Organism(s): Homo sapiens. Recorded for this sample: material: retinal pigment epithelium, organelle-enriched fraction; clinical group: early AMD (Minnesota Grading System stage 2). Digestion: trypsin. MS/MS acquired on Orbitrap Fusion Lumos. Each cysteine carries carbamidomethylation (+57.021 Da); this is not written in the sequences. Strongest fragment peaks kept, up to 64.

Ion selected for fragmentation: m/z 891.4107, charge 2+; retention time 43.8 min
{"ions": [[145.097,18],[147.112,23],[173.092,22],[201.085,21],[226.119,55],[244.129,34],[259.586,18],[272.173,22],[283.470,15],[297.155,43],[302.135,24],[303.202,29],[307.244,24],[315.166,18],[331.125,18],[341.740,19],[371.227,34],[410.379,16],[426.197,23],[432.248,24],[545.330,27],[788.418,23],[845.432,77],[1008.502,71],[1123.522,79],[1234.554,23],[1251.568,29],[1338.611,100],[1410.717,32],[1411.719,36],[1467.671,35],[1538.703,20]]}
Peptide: AATAESQDYGQDLEGVK [almost certain]
Calculated monoisotopic mass: 1780.8115 Da | Precursor mass error: -2.6 ppm | Explained intensity: 79% | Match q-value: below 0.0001 | Organism: Homo sapiens | Neutral mass: 1780.807 Da | Order not shown by the fragments: A1-T3, Q11-D12, G15-V16
Identified fragments: 1338.611 = y(12) | 1123.522 = y(10) | 845.432 = y(8) | 1008.502 = y(9) | 226.119 = b(3)-H2O | 297.155 = b(4)-H2O | 1467.671 = y(13) | 244.129 = b(3) | 303.202 = y(3) | 1251.568 = y(11) | 545.330 = y(5) | 302.135 = internal TAE | 432.248 = y(4) | 1234.554 = y(11)-NH3 | 426.197 = b(5)-H2O | 147.112 = y(1) | 788.418 = y(7) | 173.092 = internal AT | 201.085 = internal AE | 1538.703 = y(14) | 331.125 = internal SQD | 315.166 = b(4) | 145.097 = internal AT-CO